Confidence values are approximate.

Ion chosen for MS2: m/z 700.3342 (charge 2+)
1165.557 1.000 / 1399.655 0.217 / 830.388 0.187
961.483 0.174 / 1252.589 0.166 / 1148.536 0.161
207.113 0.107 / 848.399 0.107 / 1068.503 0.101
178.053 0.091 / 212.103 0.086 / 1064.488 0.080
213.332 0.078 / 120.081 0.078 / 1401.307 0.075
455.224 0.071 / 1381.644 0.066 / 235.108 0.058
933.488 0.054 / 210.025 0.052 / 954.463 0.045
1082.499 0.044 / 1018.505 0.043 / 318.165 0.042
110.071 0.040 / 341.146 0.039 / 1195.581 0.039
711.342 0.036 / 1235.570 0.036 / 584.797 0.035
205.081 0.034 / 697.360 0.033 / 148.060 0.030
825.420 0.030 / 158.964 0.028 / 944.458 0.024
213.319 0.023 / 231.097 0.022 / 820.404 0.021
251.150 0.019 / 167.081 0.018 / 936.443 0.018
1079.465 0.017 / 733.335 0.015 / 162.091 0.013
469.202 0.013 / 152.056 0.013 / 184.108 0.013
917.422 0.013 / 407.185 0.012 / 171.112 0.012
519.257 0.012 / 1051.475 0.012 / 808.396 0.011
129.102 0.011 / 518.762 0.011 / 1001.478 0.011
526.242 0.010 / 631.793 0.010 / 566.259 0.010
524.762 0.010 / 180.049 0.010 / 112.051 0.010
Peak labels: y(1) +E = 148.06, y(2) +G = 205.08, y(3) +I = 318.17, y(4) +H = 455.22, y(6) +NK = 697.36, y(7) +Q = 825.42, y(8) +E = 954.46, y(9) +N = 1068.50, y(10) +P = 1165.56, b(2) +FS = 235.11, b(9) = 1082.50, b(10) +I = 1195.58, y(7)-17 = 808.40, y(8)-18 = 936.44, y(9)-17 = 1051.48, y(9)-17^2 = 526.24, y(10)-17 = 1148.54, b(9)-18 = 1064.49, b(11)-17 = 1235.57, a(2) = 207.11, parent = 1399.66, internal IG = 171.11, internal PN-28 = 184.11, internal PN = 212.10, internal HI = 251.15, internal PNE = 341.15, internal PNEQ = 469.20, internal PNEQNK = 711.34, imm(H) = 110.07, imm(F) = 120.08
Best match: FSPNEQNKHIGE
Conf.: 99%
Mods: none
Formula: C60H90N18O21
Share of listed intensity explained: 63%
Taxon: Staphylococcus aureus
Termini: one end was not made by the enzyme
Order taken from the database: F1-S2, N7-K8

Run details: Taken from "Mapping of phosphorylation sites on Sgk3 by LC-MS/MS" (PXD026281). The origin of the sample is Homo sapiens. Recorded for this sample: strain: Sf9 insect cells (expression host); material: purified recombinant Sgk3 protein; extract: GluC digest. The proteins underwent Glu-C digestion. The spectra were recorded on Q Exactive. Fragment m/z values are singly charged equivalents where a charge could be assigned, and as recorded otherwise.